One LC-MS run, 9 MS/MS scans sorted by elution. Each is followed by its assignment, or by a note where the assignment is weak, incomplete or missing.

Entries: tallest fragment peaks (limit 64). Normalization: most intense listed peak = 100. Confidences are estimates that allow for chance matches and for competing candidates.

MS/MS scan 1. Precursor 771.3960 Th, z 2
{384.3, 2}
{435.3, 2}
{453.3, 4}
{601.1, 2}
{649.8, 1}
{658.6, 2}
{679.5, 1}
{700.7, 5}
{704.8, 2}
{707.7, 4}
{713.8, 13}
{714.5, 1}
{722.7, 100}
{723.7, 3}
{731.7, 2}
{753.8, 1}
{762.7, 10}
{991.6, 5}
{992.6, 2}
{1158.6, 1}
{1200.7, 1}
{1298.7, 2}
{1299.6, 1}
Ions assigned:
* 384.3 = b3
* 453.3 = b4-H3PO4
* 601.1 = b11-H3PO4++
* 679.5 = b6-H3PO4
* 722.7 = parent-H3PO4++
* 762.7 = parent-H2O++
* 991.6 = y9
* 992.6 = y9 isotope
* 1200.7 = b11-H3PO4
* 1298.7 = b11
* 1299.6 = b11 isotope
Candidates, best first:
#1 RVKS[+79.9663]PEPVTSHPK (confidence 0.90)
Matched intensity: 78% | Bonds covered: 3 of 12 | Species: Mus musculus

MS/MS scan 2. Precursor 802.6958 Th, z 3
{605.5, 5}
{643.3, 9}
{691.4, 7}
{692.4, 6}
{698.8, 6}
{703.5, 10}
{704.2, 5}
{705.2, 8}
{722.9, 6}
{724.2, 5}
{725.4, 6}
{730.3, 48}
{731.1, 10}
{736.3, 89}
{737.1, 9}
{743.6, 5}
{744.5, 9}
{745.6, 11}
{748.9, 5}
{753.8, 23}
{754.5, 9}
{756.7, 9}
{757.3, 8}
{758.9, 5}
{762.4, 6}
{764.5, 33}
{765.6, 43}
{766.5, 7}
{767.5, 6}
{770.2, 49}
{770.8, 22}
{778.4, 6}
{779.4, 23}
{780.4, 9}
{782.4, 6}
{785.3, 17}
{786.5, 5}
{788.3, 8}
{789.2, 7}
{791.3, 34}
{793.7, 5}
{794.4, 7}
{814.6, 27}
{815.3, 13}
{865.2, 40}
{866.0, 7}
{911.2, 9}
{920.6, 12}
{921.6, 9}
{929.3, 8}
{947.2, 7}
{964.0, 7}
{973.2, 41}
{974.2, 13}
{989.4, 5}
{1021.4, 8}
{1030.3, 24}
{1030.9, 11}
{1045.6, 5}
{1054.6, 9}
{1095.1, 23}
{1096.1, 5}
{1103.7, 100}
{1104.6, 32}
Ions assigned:
* 736.3 = y19+++
* 770.2 = parent-H3PO4+++
* 779.4 = y7 or b7
* 814.6 = y14++ or b14++
* 865.2 = y15++
* 929.3 = y16++
* 973.2 = y17++
* 1030.3 = y18++
* 1054.6 = y19-H3PO4++
* 1103.7 = y19++
Candidates, best first:
#1 TVFNSETPSRQNS[+79.9663]VSSNTSQR (confidence 0.45)
#2 TVFNSET[+79.9663]PSRQNSVSSNTSQR (confidence 0.20)
#3 TVFNSETPSRQNSVS[+79.9663]SNTSQR (confidence 0.15)
#4 TVFNSETPS[+79.9663]RQNSVSSNTSQR (confidence 0.10)
Species: Mus musculus

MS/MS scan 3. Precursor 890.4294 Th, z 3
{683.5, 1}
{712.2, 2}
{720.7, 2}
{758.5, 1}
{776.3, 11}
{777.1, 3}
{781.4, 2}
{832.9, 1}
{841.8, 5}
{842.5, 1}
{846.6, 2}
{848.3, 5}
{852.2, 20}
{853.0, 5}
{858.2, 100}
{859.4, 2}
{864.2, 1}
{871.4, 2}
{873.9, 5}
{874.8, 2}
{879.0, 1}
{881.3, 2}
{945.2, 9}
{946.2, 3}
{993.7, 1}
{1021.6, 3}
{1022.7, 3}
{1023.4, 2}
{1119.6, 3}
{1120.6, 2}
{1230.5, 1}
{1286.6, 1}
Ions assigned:
* 712.2 = b13++
* 776.3 = b14++ or y14-H2O++
* 781.4 = y7
* 858.2 = parent-H3PO4+++
* 881.3 = b16++
* 945.2 = b17++
* 1021.6 = y10-H3PO4
* 1119.6 = y10
* 1120.6 = y10 isotope
Candidates, best first:
#1 [-17.0265]-QGHREPVQGEIAHQPLQPTGPSS[+79.9663]R (confidence 0.40)
#2 [-17.0265]-QGHREPVQGEIAHQPLQPTGPS[+79.9663]SR (confidence 0.40)
#3 [-17.0265]-QGHREPVQGEIAHQPLQPT[+79.9663]GPSSR (confidence 0.15)
Species: Mus musculus

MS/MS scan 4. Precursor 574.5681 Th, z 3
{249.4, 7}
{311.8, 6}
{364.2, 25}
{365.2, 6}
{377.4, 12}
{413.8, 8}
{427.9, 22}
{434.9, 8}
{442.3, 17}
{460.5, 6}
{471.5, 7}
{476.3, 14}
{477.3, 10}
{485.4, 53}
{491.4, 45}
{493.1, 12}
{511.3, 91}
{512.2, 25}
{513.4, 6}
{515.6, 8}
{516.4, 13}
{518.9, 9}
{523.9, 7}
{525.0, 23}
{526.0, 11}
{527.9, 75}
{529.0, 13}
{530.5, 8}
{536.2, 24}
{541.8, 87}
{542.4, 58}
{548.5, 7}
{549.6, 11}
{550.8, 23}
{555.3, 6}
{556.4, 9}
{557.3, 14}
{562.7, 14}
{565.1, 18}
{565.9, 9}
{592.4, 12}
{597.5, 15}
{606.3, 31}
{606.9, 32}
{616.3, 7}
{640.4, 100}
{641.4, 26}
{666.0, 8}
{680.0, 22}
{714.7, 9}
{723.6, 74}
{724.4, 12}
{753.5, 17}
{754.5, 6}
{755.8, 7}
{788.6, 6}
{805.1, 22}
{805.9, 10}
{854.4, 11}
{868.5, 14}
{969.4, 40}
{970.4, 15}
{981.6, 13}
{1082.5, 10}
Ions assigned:
* 364.2 = y3
* 365.2 = y3 isotope
* 377.4 = y6++
* 427.9 = b7++
* 434.9 = y7++
* 476.3 = b8-H2O++
* 485.4 = b8++
* 511.3 = y4
* 512.2 = y4 isotope
* 518.9 = y9-H2O++
* 527.9 = y9++
* 542.4 = parent-H3PO4+++
* 557.3 = b10-H3PO4++
* 606.3 = b10++
* 640.4 = y5
* 641.4 = y5 isotope
* 680.0 = y11++ or b11++
* 723.6 = y12++
* 753.5 = y6
* 754.5 = y6 isotope
* 755.8 = y13-H3PO4++
* 788.6 = b13++
* 805.1 = y13++
* 854.4 = b7
* 868.5 = y7
* 969.4 = b8
* 970.4 = b8 isotope
* 1082.5 = b9
Candidates, best first:
#1 IYSHS[+79.9663]GEDIEFGC[+57.0215]K (confidence 0.55)
#2 IYS[+79.9663]HSGEDIEFGC[+57.0215]K (confidence 0.35)
#3 IY[+79.9663]SHSGEDIEFGC[+57.0215]K (confidence 0.05)
Species: Mus musculus

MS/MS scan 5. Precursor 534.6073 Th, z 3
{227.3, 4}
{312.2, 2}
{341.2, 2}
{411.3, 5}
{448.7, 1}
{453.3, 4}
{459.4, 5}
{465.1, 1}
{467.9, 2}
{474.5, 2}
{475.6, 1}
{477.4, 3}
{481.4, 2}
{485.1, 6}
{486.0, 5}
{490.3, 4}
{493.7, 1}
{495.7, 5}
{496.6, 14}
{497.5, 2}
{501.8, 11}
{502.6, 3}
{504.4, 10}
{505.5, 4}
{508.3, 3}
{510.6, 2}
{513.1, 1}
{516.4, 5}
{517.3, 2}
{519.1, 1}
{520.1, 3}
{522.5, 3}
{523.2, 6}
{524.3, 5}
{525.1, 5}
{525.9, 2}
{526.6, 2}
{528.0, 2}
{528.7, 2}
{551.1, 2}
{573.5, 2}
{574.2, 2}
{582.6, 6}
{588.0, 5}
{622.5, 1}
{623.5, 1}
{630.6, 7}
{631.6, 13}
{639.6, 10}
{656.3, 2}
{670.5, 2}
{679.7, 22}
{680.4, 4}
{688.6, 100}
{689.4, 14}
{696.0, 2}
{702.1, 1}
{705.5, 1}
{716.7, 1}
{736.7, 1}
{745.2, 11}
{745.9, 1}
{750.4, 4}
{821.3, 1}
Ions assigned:
* 227.3 = b2
* 504.4 = y9++
* 631.6 = y11++
* 639.6 = y12-H3PO4++
* 679.7 = y12-H2O++ or y12-NH3++
* 688.6 = y12++
* 745.2 = y13++
Candidates, best first:
#1 LLNSS[+79.9663]PEGTVLVHR (confidence 0.80)
#2 LLNS[+79.9663]SPEGTVLVHR (confidence 0.15)
Species: Mus musculus

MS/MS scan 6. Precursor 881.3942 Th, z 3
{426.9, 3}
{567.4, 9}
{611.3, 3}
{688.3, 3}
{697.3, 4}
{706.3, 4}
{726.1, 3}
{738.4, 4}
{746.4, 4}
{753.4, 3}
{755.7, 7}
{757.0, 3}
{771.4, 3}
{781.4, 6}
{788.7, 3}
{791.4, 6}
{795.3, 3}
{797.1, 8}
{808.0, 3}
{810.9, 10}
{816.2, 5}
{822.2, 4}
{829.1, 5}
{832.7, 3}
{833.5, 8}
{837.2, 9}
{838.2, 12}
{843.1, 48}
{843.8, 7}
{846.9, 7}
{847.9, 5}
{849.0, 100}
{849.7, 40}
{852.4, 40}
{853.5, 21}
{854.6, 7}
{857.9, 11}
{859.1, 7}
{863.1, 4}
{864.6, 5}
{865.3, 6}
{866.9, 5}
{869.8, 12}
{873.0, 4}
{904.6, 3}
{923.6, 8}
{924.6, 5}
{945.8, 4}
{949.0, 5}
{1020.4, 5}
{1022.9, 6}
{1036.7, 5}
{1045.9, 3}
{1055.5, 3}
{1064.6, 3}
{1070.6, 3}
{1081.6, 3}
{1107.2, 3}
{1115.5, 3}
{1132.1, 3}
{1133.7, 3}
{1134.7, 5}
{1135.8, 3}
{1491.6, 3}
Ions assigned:
* 567.4 = y10++
* 706.3 = b13-H3PO4++
* 788.7 = y14-H3PO4++
* 837.2 = y14++
* 849.0 = parent-H3PO4+++
* 852.4 = y7
* 853.5 = y7 isotope
* 923.6 = y8
* 1036.7 = y9
* 1064.6 = b10-H2O
* 1133.7 = y10
Candidates, best first:
#1 GVDT[+79.9663]VSRSSLEMS[+79.9663]PLAPVTNHER (confidence 0.30)
#2 GVDTVS[+79.9663]RSSLEMS[+79.9663]PLAPVTNHER (confidence 0.15)
#3 GVDT[+79.9663]VSRSS[+79.9663]LEMSPLAPVTNHER (confidence 0.10)
#4 GVDT[+79.9663]VSRS[+79.9663]SLEMSPLAPVTNHER (confidence 0.10)

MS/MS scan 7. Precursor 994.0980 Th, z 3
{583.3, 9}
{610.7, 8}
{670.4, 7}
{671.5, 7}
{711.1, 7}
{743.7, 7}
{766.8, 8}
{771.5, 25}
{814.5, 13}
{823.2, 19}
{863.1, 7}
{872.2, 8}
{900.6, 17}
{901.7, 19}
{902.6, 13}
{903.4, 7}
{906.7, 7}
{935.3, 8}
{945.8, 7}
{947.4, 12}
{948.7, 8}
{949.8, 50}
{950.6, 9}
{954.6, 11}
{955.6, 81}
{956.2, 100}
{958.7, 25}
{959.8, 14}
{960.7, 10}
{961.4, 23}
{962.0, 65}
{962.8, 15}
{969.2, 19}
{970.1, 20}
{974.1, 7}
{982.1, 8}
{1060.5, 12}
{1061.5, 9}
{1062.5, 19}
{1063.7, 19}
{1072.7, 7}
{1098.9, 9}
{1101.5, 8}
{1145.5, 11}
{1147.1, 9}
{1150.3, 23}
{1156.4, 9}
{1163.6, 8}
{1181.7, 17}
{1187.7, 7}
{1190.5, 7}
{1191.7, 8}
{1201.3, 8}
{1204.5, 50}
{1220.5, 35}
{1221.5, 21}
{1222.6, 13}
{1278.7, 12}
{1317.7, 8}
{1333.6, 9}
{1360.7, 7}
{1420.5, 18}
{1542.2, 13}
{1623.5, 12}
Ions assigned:
* 583.3 = y5
* 670.4 = y6
* 711.1 = y12++
* 771.5 = y7
* 872.2 = b17-H2O++
* 900.6 = y8 or y15-H2O++
* 949.8 = b10
* 950.6 = b10 isotope
* 1060.5 = y9
* 1061.5 = y9 isotope
* 1062.5 = b11
* 1147.1 = b21-H2O++
* 1156.4 = b21++
* 1190.5 = b22-H2O++
* 1201.3 = y21++
* 1220.5 = y10
* 1221.5 = y10 isotope
* 1333.6 = y11
* 1420.5 = y12
Candidates, best first:
#1 ATNHGVGQAILTS[+79.9663]TESLC[+57.0215]C[+57.0215]ETSSFSDK (confidence 0.70)
#2 ATNHGVGQAILTST[+79.9663]ESLC[+57.0215]C[+57.0215]ETSSFSDK (confidence 0.15)
#3 ATNHGVGQAILTSTES[+79.9663]LC[+57.0215]C[+57.0215]ETSSFSDK (confidence 0.10)
Species: Mus musculus

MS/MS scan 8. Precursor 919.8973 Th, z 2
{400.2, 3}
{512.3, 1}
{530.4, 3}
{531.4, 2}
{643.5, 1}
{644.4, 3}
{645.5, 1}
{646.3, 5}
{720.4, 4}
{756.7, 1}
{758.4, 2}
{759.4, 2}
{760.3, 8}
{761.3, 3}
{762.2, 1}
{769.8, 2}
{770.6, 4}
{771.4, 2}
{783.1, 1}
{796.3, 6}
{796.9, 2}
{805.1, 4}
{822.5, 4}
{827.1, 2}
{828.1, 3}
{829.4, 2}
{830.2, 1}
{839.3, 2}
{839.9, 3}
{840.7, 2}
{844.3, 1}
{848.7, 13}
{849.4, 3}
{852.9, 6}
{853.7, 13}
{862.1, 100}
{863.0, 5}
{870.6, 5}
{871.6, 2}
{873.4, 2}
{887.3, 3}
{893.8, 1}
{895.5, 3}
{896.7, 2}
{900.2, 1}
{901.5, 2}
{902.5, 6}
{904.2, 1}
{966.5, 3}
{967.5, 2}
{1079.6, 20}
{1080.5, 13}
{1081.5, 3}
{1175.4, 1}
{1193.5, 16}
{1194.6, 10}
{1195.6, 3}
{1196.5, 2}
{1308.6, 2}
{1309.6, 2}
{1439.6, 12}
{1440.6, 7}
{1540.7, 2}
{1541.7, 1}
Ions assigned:
* 400.2 = y3
* 530.4 = b5
* 646.3 = y5
* 758.4 = b7
* 760.3 = y6
* 761.3 = y6 isotope
* 828.1 = y14++
* 873.4 = y7
* 895.5 = b8
* 896.7 = b8 isotope
* 966.5 = b9
* 967.5 = b9 isotope
* 1079.6 = b10
* 1080.5 = b10 isotope
* 1193.5 = b11
* 1194.6 = b11 isotope
* 1308.6 = b12
* 1439.6 = b13
* 1440.6 = b13 isotope
* 1540.7 = b14
* 1541.7 = b14 isotope
Candidates, best first:
#1 AISEELDHALNDMTS[+79.9663]I (confidence 0.95)
#2 AISEELDHALNDMT[+79.9663]SI (confidence 0.05)
Matched intensity: 35% | Bonds covered: 10 of 15 | Species: Mus musculus

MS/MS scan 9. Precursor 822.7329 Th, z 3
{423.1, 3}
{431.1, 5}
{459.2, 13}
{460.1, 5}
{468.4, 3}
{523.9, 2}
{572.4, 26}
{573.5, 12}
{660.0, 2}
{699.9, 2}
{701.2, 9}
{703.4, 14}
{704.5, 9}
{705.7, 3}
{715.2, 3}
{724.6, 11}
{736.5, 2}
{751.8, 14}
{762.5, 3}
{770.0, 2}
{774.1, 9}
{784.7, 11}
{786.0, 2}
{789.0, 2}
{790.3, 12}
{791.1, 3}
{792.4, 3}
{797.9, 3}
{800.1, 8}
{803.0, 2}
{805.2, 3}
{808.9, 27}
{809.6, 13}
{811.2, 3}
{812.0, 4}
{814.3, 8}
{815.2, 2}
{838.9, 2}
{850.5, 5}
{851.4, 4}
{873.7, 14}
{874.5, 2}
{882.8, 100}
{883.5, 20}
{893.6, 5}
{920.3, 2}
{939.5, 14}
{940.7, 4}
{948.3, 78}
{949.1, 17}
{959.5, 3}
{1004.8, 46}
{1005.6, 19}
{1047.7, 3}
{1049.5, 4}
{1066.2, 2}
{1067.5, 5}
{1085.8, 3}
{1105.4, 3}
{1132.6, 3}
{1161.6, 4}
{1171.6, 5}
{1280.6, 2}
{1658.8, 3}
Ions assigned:
* 459.2 = b4
* 460.1 = b4 isotope
* 468.4 = y4
* 523.9 = y9++
* 572.4 = b5
* 573.5 = b5 isotope
* 701.2 = y12++
* 703.4 = b6
* 704.5 = b6 isotope
* 724.6 = y18+++
* 751.8 = y13++
* 790.3 = parent-H3PO4+++
* 803.0 = b14++
* 808.9 = y14++
* 850.5 = b7
* 873.7 = y15-H2O++
* 882.8 = y15++
* 948.3 = y16++
* 959.5 = y8
* 1004.8 = y17++
* 1049.5 = b9-NH3
Candidates, best first:
#1 [-17.0265]-QALYLMFDTPQESPVKS[+79.9663]PPVR (confidence 0.95)
Matched intensity: 65% | Bonds covered: 11 of 20 | Species: Mus musculus

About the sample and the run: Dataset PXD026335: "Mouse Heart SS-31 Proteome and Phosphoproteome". organism=Mus musculus. Conditions of this sample: material: heart; extract: phosphopeptide enrichment (Fe-IMAC); method: LTQ Orbitrap Velos, CID ion trap MS/MS. Proteins were subjected to digestion with trypsin. Fragmentation = CID. The fragment scans are low resolution (about ±0.5 m/z).